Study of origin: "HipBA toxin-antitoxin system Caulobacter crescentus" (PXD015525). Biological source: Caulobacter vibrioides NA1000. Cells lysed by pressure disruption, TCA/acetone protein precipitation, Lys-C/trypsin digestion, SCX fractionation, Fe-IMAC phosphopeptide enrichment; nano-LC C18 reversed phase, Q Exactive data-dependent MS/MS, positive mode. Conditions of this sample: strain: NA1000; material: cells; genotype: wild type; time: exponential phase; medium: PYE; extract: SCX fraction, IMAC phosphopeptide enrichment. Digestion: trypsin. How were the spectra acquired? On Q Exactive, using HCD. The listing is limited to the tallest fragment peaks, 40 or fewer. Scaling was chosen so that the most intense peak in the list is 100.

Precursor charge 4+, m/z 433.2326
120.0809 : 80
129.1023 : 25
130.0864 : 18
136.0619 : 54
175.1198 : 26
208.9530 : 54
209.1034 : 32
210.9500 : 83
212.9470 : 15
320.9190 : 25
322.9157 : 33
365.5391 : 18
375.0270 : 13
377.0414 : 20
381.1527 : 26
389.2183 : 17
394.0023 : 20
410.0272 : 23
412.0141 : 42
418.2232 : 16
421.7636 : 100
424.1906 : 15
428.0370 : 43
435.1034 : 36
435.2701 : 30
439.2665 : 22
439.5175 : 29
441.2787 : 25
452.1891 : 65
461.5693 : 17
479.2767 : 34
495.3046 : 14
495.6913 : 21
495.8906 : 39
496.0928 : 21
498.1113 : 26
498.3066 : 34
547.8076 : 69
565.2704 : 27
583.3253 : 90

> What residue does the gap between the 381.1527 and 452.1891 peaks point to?
Peak-to-peak difference 71.0364; matches alanine (A), residue mass 71.0371.

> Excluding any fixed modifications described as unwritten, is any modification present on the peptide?
No reportable modification.

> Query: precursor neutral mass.
1728.901 Da. Working: subtract the proton mass 1.00728 from the m/z, then multiply by 4.

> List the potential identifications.
  HAGDAIAHDLRSPLTR	99%

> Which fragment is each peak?
175.1198 = y1, 209.1034 = b2, 365.5391 = y9(3+), 381.1527 = b4, 389.2183 = y10(3+), 421.7636 = y7(2+), 424.1906 = a5, 452.1891 = b5, 479.2767 = y8(2+), 547.8076 = y9(2+), 565.2704 = b6, 583.3253 = y10(2+)

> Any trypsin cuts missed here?
Missed cleavages: 1; C-terminal to R11.